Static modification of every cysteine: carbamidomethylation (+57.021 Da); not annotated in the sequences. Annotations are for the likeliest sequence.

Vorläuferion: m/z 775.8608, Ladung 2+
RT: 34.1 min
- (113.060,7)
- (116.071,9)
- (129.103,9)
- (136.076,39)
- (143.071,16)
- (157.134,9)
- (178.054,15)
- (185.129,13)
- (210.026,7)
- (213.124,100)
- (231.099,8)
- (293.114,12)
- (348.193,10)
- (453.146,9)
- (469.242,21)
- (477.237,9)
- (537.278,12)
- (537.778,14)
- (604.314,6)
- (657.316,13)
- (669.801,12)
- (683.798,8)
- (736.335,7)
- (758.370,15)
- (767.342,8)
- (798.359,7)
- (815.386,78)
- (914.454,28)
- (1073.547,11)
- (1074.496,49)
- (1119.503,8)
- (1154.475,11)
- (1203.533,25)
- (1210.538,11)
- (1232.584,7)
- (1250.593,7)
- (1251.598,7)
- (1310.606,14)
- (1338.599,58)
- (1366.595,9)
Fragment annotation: 116.071: y(1) | 213.124: y(2) | 657.316: y(5) | 758.370: y(6) | 815.386: y(7) | 914.454: y(8) | 1203.533: y(10) | 1366.595: y(11) | 683.798: y(11)++ | 185.129: b(2) | 348.193: b(3) | 477.237: b(4) | 736.335: b(6) | 1210.538: b(10) | 1338.599: b(11) | 669.801: b(11)++ | 798.359: y(7)-NH3 | 157.134: a(2) | 1310.606: a(11) | 767.342: p-NH3++ | 293.114: int(YE) | 453.146: int(YEC) | 136.076: Imm-Y
Ranked matches:
#1 LAYECVGTCRQPP, secure
Modifications: only the fixed ones
Formula: C65H103N19O21S2
Bonds covered: 10 of 12
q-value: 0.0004
Protein match: Left-right determination factor 1 (LEFTY1, O75610)
Residues: 289-301
Neutral mass: 1549.707 Da
Order taken from the database: L1-A2, C9-R10

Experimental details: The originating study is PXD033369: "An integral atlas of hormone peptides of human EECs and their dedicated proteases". The origin of the sample is Homo sapiens. Experimental condition: genotype: wild type. Peptides analyzed as is, no protease digest. MS used: Orbitrap Exploris 480.